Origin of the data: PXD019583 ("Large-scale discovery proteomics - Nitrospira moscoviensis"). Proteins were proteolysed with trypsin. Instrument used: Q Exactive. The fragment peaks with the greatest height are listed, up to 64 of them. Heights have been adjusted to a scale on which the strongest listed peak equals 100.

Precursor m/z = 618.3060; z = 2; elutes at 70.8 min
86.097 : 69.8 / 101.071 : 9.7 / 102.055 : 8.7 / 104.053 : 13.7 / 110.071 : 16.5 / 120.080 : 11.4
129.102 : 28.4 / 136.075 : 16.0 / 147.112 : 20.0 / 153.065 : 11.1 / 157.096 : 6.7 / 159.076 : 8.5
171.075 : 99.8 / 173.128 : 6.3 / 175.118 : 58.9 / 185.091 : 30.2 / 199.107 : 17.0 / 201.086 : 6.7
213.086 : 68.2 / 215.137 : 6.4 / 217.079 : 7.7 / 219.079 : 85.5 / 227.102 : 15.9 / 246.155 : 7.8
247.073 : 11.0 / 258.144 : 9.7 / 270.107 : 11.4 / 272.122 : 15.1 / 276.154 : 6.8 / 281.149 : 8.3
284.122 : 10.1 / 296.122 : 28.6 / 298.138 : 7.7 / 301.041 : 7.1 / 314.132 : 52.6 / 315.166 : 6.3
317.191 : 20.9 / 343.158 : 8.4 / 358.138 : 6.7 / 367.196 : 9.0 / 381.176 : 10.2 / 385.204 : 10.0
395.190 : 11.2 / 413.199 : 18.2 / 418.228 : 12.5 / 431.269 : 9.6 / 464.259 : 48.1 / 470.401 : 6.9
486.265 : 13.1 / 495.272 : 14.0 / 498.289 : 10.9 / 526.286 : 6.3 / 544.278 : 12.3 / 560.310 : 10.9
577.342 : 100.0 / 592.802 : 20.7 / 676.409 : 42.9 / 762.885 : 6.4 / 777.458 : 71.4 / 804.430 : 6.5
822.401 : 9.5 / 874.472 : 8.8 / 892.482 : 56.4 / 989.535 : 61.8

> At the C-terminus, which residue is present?
Residue: arginine (R).

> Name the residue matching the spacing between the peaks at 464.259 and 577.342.
Spacing 113.083 -> leucine or isoleucine (L/I), residue mass 113.084.

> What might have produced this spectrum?
1) DMPDTVLFAAR (prob. 99%)

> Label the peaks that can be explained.
577.342 -> y5; 219.079 -> a2; 777.458 -> y7; 86.097 -> imm L/I; 213.086 -> internal PD; 989.535 -> y9; 175.118 -> y1; 892.482 -> y8; 314.132 -> internal PDT; 464.259 -> y4; 676.409 -> y6; 185.091 -> internal PD-CO; 296.122 -> internal PDT-H2O; 317.191 -> y3; 413.199 -> internal PDTV; 495.272 -> y9++; 104.053 -> imm M; 486.265 -> y9-H2O++; 120.080 -> imm F; 247.073 -> b2; 560.310 -> y5-NH3; 874.472 -> y8-H2O; 246.155 -> y2; 217.079 -> internal DT; 526.286 -> internal PDTVL

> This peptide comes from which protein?
DUF4261 domain-containing protein (NITMOv2_4327, A0A0K2GIA8), residues 102 to 112.